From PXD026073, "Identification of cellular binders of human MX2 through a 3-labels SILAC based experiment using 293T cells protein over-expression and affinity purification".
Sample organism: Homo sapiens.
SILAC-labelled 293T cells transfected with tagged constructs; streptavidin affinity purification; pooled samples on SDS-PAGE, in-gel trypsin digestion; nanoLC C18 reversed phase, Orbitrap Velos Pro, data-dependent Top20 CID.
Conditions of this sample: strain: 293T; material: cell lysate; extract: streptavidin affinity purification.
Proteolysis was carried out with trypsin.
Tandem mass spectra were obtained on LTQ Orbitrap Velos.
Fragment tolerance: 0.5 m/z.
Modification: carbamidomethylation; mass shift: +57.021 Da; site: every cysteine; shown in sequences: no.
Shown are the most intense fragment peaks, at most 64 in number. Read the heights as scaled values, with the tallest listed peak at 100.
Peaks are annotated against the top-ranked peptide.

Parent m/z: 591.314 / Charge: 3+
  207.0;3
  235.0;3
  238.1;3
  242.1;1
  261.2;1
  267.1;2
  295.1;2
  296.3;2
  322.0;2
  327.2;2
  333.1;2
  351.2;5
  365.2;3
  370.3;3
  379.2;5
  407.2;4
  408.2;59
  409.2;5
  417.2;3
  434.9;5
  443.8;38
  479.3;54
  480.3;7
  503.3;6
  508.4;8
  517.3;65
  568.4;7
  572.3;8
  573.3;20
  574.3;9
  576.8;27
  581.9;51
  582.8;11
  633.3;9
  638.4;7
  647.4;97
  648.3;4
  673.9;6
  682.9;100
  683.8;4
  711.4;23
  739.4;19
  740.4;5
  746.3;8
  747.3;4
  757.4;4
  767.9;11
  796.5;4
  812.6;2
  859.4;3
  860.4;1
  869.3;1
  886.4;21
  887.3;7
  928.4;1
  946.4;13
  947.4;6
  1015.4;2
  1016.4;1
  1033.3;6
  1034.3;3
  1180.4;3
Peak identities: {"235.0": "b2-H2O", "238.1": "y2", "351.2": "y3", "370.3": "y7++", "379.2": "b6++", "408.2": "y4", "409.2": "y4 isotope", "443.8": "b7++ or y8++", "479.3": "y5", "480.3": "y5 isotope", "517.3": "b8++", "581.9": "b9-H2O++", "647.4": "b10++", "682.9": "b11++", "711.4": "b12++", "739.4": "y7", "757.4": "b6", "767.9": "b13++", "796.5": "b14++", "886.4": "b7", "887.3": "b7 isotope", "1033.3": "b8", "1034.3": "b8 isotope", "1180.4": "b9"}
Likeliest peptide: DHR(+6)DNLEFFLAGIGR(+6), 0.99
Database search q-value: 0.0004
Organism: Homo sapiens
Order taken from the database: D1-L6